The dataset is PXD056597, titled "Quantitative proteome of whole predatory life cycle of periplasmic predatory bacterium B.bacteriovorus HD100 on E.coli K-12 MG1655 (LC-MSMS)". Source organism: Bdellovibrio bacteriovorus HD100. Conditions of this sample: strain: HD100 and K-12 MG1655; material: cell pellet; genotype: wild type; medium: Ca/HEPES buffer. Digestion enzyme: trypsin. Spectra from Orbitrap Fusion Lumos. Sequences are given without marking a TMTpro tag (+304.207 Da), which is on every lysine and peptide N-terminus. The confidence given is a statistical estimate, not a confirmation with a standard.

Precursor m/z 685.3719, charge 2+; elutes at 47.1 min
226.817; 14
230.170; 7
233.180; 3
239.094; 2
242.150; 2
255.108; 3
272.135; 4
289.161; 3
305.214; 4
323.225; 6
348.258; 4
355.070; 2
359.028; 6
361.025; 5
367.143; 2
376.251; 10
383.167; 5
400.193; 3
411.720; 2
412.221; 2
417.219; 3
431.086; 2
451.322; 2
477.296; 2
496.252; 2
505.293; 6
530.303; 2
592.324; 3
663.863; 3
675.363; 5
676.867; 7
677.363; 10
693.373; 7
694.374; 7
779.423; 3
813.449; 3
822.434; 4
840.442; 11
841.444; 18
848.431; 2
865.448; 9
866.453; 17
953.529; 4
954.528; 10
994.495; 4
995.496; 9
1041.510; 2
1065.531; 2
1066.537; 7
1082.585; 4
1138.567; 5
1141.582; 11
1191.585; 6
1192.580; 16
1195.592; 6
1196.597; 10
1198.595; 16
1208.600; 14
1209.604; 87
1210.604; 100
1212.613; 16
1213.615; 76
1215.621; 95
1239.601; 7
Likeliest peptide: AESTFIQNR
Chance of being right: 90%
Lower-ranked matches: none in contention
Molecular formula: C53[13C]7H97N15[15N]2O19
Mass error: -2.2 ppm
From protein: HD-GYP domain-containing protein (Bd1762, Q6MM79)
Protein's organism: Bdellovibrio bacteriovorus
Precursor neutral mass: 1368.729 Da
Assignments:
* 272.135 = y2-NH3
* 289.161 = y2
* 305.214 = whole tag
* 348.258 = a1
* 376.251 = b1
* 400.193 = y3-NH3
* 417.219 = y3
* 477.296 = a2
* 505.293 = b2
* 530.303 = y4
* 592.324 = b3
* 675.363 = b4-H2O
* 693.373 = b4
* 822.434 = b5-H2O
* 840.442 = b5
* 848.431 = y7-NH3
* 865.448 = y7
* 953.529 = b6
* 994.495 = y8